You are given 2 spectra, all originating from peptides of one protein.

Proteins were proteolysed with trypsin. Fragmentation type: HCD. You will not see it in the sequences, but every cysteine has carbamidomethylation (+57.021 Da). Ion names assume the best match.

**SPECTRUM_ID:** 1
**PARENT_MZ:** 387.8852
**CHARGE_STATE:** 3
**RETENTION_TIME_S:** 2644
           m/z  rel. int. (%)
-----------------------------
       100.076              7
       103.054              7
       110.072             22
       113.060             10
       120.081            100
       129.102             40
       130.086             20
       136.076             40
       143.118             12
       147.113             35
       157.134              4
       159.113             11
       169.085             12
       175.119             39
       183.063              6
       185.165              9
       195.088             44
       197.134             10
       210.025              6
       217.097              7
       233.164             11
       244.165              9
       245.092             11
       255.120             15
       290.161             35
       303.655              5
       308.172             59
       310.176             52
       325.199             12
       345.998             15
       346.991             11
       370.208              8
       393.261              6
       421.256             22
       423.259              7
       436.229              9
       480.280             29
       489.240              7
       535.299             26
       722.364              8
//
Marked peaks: 110.072 -> imm. H, 120.081 -> imm. F, 129.102 -> y1-H2O, 130.086 -> y1-NH3, 136.076 -> imm. Y, 147.113 -> y1, 195.088 -> b2, 290.161 -> b3-H2O, 308.172 -> b3, 310.176 -> y2, 393.261 -> a4, 421.256 -> b4, 423.259 -> y3, 480.280 -> y4, 535.299 -> b5, 722.364 -> b7-NH3
Suggested sequence: HGLINFGIYK
Match confidence: very high

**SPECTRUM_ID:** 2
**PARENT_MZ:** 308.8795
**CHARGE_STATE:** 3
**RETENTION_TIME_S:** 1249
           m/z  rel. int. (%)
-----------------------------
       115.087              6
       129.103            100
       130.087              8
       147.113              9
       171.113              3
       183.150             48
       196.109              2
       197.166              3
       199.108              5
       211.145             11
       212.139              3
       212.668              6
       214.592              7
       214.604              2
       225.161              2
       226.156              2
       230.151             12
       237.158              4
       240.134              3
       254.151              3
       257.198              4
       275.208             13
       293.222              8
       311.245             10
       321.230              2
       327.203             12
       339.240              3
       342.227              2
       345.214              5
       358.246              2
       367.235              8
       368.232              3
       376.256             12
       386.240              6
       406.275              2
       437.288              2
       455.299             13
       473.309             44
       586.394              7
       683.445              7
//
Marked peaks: 129.103 -> y1-H2O, 130.087 -> y1-NH3, 147.113 -> y1, 225.161 -> b2-NH3, 237.158 -> y4^2, 257.198 -> y2-H2O, 275.208 -> y2, 311.245 -> a3, 321.230 -> b3-H2O, 327.203 -> internal PTK, 339.240 -> b3, 342.227 -> y6^2, 358.246 -> y3-H2O, 376.256 -> y3, 406.275 -> y7^2, 455.299 -> y4-H2O, 473.309 -> y4, 586.394 -> y5, 683.445 -> y6
Suggested sequence: IKPLPTKK
Match confidence: very high

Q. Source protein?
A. Lysine-specific histone demethylase 1A (KDM1A, O60341, Homo sapiens).

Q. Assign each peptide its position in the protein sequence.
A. HGLINFGIYK (259-268), IKPLPTKK (270-277).

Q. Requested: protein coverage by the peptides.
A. covered=18; length=852 residues; coverage=2%